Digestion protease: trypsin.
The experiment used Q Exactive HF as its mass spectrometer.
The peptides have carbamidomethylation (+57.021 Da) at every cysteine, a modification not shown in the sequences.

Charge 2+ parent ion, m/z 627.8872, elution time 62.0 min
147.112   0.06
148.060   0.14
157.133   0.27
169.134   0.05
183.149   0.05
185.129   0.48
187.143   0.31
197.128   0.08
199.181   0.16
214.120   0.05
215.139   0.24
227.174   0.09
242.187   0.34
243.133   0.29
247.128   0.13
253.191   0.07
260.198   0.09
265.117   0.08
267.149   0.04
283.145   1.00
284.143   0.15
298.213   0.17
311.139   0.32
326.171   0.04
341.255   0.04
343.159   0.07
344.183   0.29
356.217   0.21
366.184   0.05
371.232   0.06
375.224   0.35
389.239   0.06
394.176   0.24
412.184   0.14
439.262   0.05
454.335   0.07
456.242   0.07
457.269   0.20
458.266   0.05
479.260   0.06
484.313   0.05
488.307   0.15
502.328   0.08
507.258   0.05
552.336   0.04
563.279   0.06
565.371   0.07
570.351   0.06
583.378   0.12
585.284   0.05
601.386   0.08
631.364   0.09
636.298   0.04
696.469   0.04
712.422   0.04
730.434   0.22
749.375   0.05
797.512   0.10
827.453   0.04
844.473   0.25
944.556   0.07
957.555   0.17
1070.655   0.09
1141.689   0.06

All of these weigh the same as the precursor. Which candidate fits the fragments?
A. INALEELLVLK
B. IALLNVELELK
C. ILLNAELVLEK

(B)
Matched b and y ions per candidate: 3 for A, 12 for B and 8 for C.

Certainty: 99%
Peaks accounted for: 147.112 -> y1; 260.198 -> y2; 389.239 -> y3; 502.328 -> y4; 631.364 -> y5; 730.434 -> y6; 844.473 -> y7; 957.555 -> y8; 1070.655 -> y9; 1141.689 -> y10; 185.129 -> b2; 298.213 -> b3; 242.187 -> y2-H2O; 371.232 -> y3-H2O; 484.313 -> y4-H2O; 712.422 -> y6-H2O; 827.453 -> y7-NH3; 157.133 -> a2; 343.159 -> internal NVE; 356.217 -> internal LEL